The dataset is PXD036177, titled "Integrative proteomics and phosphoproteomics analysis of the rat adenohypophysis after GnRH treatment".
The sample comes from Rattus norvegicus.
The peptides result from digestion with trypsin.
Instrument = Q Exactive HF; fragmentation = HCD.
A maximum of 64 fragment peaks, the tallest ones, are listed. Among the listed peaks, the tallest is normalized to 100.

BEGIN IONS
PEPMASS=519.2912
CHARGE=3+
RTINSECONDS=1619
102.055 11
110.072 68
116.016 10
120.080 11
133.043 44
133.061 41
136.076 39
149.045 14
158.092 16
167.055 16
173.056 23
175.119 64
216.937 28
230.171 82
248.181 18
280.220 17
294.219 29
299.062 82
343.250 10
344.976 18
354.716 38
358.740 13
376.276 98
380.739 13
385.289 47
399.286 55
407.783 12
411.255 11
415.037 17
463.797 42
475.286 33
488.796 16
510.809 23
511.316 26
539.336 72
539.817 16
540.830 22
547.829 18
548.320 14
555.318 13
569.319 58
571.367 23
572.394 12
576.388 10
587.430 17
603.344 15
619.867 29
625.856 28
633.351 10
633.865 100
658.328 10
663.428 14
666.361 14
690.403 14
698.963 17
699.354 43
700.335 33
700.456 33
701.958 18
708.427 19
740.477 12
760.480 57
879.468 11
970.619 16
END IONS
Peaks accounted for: y1 +R = 175.119, b1 +(tmt)-K(tmt) = 587.430, b1++ = 294.219, b2++ +E = 358.740, b5++ +YEE = 569.319, b6++ +I = 625.856, y1-NH3 = 158.092, E immonium = 102.055, Y immonium = 136.076, cleaved tag = 230.171
Sequence: (tmt)-K(tmt)EYEEIMR 0.90
Formula: C63[13C]8H116N14[15N]2O20S; Precursor mass error: +2.3 ppm; Matched intensity: 19%; Cleavages seen: 5 of 7; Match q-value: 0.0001; Protein: Nucleolar transcription factor 1 (Ubtf, P25977); Location: 254-261; Residues the ladder does not order: Y3-E5